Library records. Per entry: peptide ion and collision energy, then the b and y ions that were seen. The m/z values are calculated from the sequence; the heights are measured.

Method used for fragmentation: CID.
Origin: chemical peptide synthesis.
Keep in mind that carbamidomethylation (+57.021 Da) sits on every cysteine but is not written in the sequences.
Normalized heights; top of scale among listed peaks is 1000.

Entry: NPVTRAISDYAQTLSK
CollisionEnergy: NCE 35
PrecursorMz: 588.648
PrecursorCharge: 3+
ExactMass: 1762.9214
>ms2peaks
pic 174.118 / 3 = y3++
pic 212.103 / 54 = b2+
pic 234.145 / 83 = y2+
pic 311.171 / 135 = b3+
pic 320.182 / 72 = b6++
pic 324.190 / 83 = y6++
pic 347.229 / 56 = y3+
pic 376.724 / 204 = b7++
pic 405.721 / 141 = y7++
pic 412.219 / 66 = b4+
pic 420.240 / 70 = b8++
pic 448.277 / 181 = y4+
pic 463.235 / 110 = y8++
pic 477.754 / 178 = b9++
pic 506.751 / 253 = y9++
pic 559.285 / 361 = b10++
pic 563.293 / 389 = y10++
pic 568.320 / 411 = b5+
pic 576.335 / 746 = y5+
pic 639.357 / 264 = b6+
pic 647.372 / 770 = y6+
pic 676.862 / 252 = y12++
pic 709.357 / 97 = b13++
pic 727.386 / 1000 = y13++
pic 752.441 / 416 = b7+
pic 765.899 / 151 = b14++
pic 776.920 / 659 = y14++
pic 809.415 / 156 = b15++
pic 810.436 / 326 = y7+
pic 825.446 / 628 = y15++
pic 839.473 / 101 = b8+
pic 925.463 / 187 = y8+
pic 954.500 / 51 = b9+
pic 1012.495 / 405 = y9+
pic 1117.564 / 7 = b10+
pic 1125.579 / 12 = y10+
pic 1188.601 / 10 = b11+
pic 1196.616 / 8 = y11+
pic 1316.659 / 4 = b12+
pic 1417.707 / 2 = b13+
END

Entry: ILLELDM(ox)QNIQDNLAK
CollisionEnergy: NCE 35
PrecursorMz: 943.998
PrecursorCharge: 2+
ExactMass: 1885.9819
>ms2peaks
pic 331.234 / 88 = y3+
pic 340.259 / 91 = b3+
pic 445.277 / 214 = y4+
pic 458.248 / 30 = y8++
pic 469.302 / 281 = b4+
pic 522.278 / 29 = y9++
pic 560.304 / 613 = y5+
pic 582.386 / 207 = b5+
pic 595.795 / 24 = y10++
pic 653.309 / 114 = y11++
pic 688.362 / 1000 = y6+
pic 697.413 / 311 = b6+
pic 709.851 / 75 = y12++
pic 774.372 / 404 = y13++
pic 801.446 / 396 = y7+
pic 830.914 / 589 = y14++
pic 844.448 / 344 = b7+
pic 887.456 / 198 = y15++
pic 915.489 / 736 = y8+
pic 972.507 / 271 = b8+
pic 1043.548 / 361 = y9+
pic 1086.550 / 238 = b9+
pic 1190.583 / 456 = y10+
pic 1199.634 / 921 = b10+
pic 1305.610 / 956 = y11+
pic 1327.693 / 460 = b11+
pic 1418.694 / 460 = y12+
pic 1442.720 / 208 = b12+
pic 1547.737 / 191 = y13+
pic 1556.762 / 88 = b13+
pic 1660.821 / 69 = y14+
pic 1669.847 / 252 = b14+
pic 1740.884 / 170 = b15+
END

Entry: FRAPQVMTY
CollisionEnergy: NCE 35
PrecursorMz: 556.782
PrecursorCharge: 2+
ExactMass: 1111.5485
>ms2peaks
pic 182.081 / 220 = y1+
pic 283.129 / 416 = y2+
pic 304.177 / 70 = b2+
pic 350.200 / 26 = b6++
pic 375.214 / 109 = b3+
pic 414.169 / 164 = y3+
pic 415.721 / 121 = b7++
pic 466.245 / 1000 = b8++
pic 472.267 / 21 = b4+
pic 483.247 / 18 = y8++
pic 513.238 / 80 = y4+
pic 600.325 / 130 = b5+
pic 641.296 / 5 = y5+
pic 699.394 / 335 = b6+
pic 738.349 / 29 = y6+
pic 809.386 / 77 = y7+
pic 830.434 / 652 = b7+
pic 931.482 / 274 = b8+
pic 965.487 / 6 = y8+
END

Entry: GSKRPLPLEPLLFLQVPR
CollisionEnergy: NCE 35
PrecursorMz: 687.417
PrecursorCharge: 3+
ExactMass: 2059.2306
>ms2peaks
pic 215.132 / 3 = b4++
pic 250.153 / 2 = y4++
pic 272.172 / 125 = y2+
pic 273.156 / 21 = b3+
pic 320.200 / 6 = b6++
pic 371.240 / 144 = y3+
pic 380.229 / 15 = y6++
pic 425.269 / 22 = b8++
pic 429.257 / 8 = b4+
pic 436.771 / 14 = y7++
pic 489.790 / 261 = b9++
pic 493.313 / 17 = y8++
pic 499.299 / 286 = y4+
pic 526.310 / 10 = b5+
pic 538.317 / 120 = b10++
pic 541.840 / 765 = y9++
pic 594.859 / 492 = b11++
pic 606.361 / 58 = y10++
pic 612.383 / 352 = y5+
pic 639.394 / 74 = b6+
pic 651.401 / 1000 = b12++
pic 662.903 / 31 = y11++
pic 711.429 / 47 = y12++
pic 724.935 / 406 = b13++
pic 736.446 / 13 = b7+
pic 759.451 / 625 = y6+
pic 767.971 / 35 = y13++
pic 781.477 / 434 = b14++
pic 816.498 / 28 = y14++
pic 845.506 / 319 = b15++
pic 849.531 / 73 = b8+
pic 872.535 / 329 = y7+
pic 895.040 / 570 = b16++
pic 943.567 / 44 = b17++
pic 958.596 / 12 = y16++
pic 978.573 / 499 = b9+
pic 985.619 / 53 = y8+
pic 1075.626 / 12 = b10+
pic 1082.672 / 202 = y9+
pic 1188.710 / 17 = b11+
pic 1211.715 / 6 = y10+
pic 1301.794 / 11 = b12+
pic 1324.799 / 3 = y11+
pic 1448.862 / 4 = b13+
END

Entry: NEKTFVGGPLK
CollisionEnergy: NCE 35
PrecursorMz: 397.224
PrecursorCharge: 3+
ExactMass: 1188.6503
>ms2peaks
pic 147.113 / 25 = y1+
pic 179.128 / 26 = y3++
pic 207.639 / 26 = y4++
pic 236.150 / 117 = y5++
pic 237.121 / 4 = b4++
pic 244.093 / 47 = b2+
pic 260.197 / 18 = y2+
pic 285.684 / 138 = y6++
pic 310.656 / 40 = b5++
pic 357.250 / 81 = y3+
pic 359.218 / 28 = y7++
pic 360.190 / 383 = b6++
pic 372.188 / 98 = b3+
pic 388.701 / 69 = b7++
pic 409.742 / 16 = y8++
pic 414.271 / 262 = y4+
pic 417.211 / 107 = b8++
pic 465.738 / 22 = b9++
pic 471.293 / 1000 = y5+
pic 473.790 / 187 = y9++
pic 522.280 / 25 = b10++
pic 538.311 / 96 = y10++
pic 570.361 / 71 = y6+
pic 620.304 / 165 = b5+
pic 717.429 / 4 = y7+
pic 719.372 / 44 = b6+
pic 776.394 / 3 = b7+
pic 818.477 / 5 = y8+
pic 833.415 / 3 = b8+
pic 930.468 / 1 = b9+
END

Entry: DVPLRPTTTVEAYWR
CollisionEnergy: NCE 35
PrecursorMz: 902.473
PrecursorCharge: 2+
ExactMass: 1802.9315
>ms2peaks
pic 312.155 / 1 = b3+
pic 361.198 / 2 = y2+
pic 390.224 / 1 = b7++
pic 425.239 / 1 = b4+
pic 491.272 / 1 = b9++
pic 513.256 / 1 = y8++
pic 524.262 / 3 = y3+
pic 540.806 / 1 = b10++
pic 581.341 / 13 = b5+
pic 595.299 / 57 = y4+
pic 605.327 / 1 = b11++
pic 612.306 / 2 = y10++
pic 640.846 / 2 = b12++
pic 678.393 / 1 = b6+
pic 690.357 / 7 = y11++
pic 722.378 / 1 = b13++
pic 724.341 / 4 = y5+
pic 746.899 / 4 = y12++
pic 779.441 / 2 = b7+
pic 795.425 / 131 = y13++
pic 815.417 / 5 = b14++
pic 823.410 / 15 = y6+
pic 844.960 / 1000 = y14++
pic 880.489 / 42 = b8+
pic 924.457 / 5 = y7+
pic 981.536 / 2 = b9+
pic 1025.505 / 6 = y8+
pic 1080.605 / 5 = b10+
pic 1126.553 / 3 = y9+
pic 1209.647 / 44 = b11+
pic 1223.605 / 105 = y10+
pic 1280.684 / 10 = b12+
pic 1379.707 / 1 = y11+
pic 1443.748 / 14 = b13+
pic 1492.791 / 1 = y12+
pic 1589.844 / 1 = y13+
pic 1629.827 / 10 = b14+
END